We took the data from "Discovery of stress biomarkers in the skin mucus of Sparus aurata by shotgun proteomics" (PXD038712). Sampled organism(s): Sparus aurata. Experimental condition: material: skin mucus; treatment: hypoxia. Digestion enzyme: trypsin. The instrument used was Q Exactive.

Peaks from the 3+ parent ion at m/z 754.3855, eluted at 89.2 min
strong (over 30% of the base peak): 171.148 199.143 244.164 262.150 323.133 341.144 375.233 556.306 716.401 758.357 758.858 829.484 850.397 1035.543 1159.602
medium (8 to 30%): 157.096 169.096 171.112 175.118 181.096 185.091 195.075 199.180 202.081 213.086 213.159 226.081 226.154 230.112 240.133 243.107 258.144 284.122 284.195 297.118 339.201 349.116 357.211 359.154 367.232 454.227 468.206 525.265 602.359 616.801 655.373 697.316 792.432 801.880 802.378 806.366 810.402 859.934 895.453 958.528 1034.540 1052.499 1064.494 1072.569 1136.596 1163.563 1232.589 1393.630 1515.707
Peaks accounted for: 556.306 is y(5), 341.144 is b(3)-H2O, 244.164 is y(2), 213.086 is b(2)-H2O, 454.227 is b(4)-H2O, 810.402 is y(14)++, 525.265 is b(5)-H2O, 284.195 is int. LAV, 359.154 is b(3), 1393.630 is y(12), 895.453 is y(16)++, 655.373 is y(6), 792.432 is y(7), 802.378 is y(14)-NH3++ isotope, 226.154 is y(2)-H2O, 859.934 is y(15)++, 697.316 is y(12)++, 801.880 is y(14)-NH3++
Candidate: ETQLAVLIEDNNEHVPSQPK, very likely
Mods: none; Molecular formula: C97H157N27O35; Theoretical neutral mass: 2260.1335 Da; Matched intensity: 30%; Bonds covered: 9 of 19; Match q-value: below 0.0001; Source protein: 1-phosphatidylinositol 4,5-bisphosphate phosphodiesterase (PLCB3, A0A671Z1H4); Taxon: Sparus aurata